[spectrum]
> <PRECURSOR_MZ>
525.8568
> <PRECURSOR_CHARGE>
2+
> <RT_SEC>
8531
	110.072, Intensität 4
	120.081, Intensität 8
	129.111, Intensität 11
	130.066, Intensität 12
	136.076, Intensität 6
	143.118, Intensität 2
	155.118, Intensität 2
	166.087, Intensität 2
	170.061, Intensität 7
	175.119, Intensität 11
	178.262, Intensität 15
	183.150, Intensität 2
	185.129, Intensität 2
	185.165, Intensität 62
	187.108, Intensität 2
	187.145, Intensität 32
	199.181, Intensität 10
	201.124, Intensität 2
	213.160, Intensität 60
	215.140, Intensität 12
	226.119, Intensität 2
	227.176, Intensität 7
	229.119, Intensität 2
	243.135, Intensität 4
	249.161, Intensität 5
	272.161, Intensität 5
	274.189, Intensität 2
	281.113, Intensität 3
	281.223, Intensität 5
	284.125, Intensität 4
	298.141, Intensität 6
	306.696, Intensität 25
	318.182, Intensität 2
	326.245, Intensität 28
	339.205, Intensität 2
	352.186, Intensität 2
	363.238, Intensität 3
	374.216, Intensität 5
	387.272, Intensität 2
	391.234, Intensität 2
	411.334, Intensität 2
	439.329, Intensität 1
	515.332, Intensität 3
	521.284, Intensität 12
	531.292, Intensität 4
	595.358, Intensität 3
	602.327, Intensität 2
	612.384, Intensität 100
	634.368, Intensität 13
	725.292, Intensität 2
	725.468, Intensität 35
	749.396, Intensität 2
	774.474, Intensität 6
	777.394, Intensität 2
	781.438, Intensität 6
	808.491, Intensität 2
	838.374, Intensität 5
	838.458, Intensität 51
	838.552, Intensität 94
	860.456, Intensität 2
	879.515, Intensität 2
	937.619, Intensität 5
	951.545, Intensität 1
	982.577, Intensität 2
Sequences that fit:
- LVILPQLVR | 99%
Modified residues: none; Error: +2.8 ppm; Explained intensity: 62%; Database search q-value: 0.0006; Protein match: Probable amino acid ABC transporter, permease protein (RHE_CH02419, Q2K7I9); Position in protein: 182-190; Measured neutral mass: 1049.699 Da
Explained peaks:
- 175.119: y1+
- 185.165: a2+
- 199.181: int. IL-CO
- 213.160: b2+
- 226.119: int. PQ
- 227.176: int. IL
- 274.189: y2+
- 306.696: y5++
- 326.245: b3+
- 339.205: int. LPQ
- 363.238: y6++
- 387.272: y3+
- 411.334: a4+
- 439.329: b4+
- 515.332: y4+
- 595.358: y5-NH3+
- 612.384: y5+
- 725.468: y6+
- 838.552: y7+
- 937.619: y8+
Likely interfering peptide: TLGFLFGAAR, charge 2, m/z 526.80; its peaks: b2+ 215.140, b3+ 272.161, y4+ 374.216, y5+ 521.284, y6+ 634.368, y7+ 781.438, y8+ 838.458, y9+ 951.545

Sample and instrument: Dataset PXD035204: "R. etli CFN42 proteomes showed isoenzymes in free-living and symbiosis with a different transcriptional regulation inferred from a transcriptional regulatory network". Species sampled: Rhizobium etli CFN 42. Sample details: strain: CFN42; material: free-living cells; setting: free-living culture; time: 6 h growth; medium: minimal medium with ammonium chloride and succinate. Peptides were generated by digestion with trypsin. How were the spectra acquired? On LTQ, using HCD.